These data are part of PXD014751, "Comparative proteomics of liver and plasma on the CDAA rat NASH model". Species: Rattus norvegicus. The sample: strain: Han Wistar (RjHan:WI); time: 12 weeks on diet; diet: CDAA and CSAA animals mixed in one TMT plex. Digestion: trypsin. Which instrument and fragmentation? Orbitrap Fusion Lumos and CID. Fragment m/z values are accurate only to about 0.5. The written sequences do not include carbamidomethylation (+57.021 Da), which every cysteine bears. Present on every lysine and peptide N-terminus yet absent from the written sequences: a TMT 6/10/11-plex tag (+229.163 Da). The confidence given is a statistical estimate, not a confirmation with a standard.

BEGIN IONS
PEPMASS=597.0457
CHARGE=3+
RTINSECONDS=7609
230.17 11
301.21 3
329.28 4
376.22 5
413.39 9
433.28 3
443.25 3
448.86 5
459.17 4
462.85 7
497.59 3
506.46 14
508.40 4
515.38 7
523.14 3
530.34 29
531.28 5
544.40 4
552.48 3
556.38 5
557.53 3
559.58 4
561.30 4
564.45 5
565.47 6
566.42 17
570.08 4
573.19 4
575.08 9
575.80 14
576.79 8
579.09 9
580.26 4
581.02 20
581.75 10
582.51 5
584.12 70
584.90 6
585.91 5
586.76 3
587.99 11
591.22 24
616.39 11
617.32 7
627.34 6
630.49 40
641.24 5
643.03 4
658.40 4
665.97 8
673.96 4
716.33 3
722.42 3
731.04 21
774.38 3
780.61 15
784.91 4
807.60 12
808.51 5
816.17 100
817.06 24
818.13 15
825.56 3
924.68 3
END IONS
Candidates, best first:
1. VNLAFKQPGK | 99%
PTMs: only the fixed ones
Intensity explained: 28%
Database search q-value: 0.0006
Measured neutral mass: 1788.115 Da
Peak assignments: y1 at 376.22, y2 at 433.28, y3 at 530.34, y4 at 658.40, y5^2 at 508.40, y6^2 at 581.75, y8^2 at 673.96, y9^2 at 731.04, b1 at 329.28, b2 at 443.25, b3 at 556.38, b4 at 627.34, b5 at 774.38, b6^2 at 566.42, b7^2 at 630.49, a1 at 301.21, p-H2O^3 at 591.22, y3 13C at 531.28